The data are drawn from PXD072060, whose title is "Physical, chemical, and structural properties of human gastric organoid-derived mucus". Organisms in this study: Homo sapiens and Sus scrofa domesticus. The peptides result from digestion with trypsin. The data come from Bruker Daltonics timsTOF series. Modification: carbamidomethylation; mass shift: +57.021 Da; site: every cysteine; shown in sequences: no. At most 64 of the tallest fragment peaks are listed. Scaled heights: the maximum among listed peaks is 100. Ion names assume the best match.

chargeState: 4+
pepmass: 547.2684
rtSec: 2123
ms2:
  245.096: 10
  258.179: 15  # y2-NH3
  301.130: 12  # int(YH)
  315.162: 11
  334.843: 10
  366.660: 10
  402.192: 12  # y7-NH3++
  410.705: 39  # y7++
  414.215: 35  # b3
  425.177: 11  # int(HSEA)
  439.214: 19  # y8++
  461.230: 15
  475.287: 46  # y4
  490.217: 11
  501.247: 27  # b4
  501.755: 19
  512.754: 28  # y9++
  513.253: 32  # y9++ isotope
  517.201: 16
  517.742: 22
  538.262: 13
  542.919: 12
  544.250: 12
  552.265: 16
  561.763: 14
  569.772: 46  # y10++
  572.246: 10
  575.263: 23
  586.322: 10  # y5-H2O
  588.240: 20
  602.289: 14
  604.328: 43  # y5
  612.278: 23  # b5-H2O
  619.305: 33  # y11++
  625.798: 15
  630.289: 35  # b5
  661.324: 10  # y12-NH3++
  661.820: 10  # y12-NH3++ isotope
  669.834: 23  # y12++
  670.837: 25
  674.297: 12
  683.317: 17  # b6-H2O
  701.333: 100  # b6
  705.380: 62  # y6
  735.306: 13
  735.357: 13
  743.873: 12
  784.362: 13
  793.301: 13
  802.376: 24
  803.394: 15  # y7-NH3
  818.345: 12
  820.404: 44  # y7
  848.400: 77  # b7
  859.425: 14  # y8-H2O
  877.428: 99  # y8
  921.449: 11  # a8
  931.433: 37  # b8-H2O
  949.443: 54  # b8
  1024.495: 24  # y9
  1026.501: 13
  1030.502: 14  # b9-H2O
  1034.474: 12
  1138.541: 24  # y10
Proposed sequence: LYHSEAFTVNFGDTEEAKK (near certain, 99%)
Modified residues: none
Calculated monoisotopic mass: 2185.0328 Da
Matched intensity: 72%
Species: Homo sapiens
Neutral mass: 2185.044 Da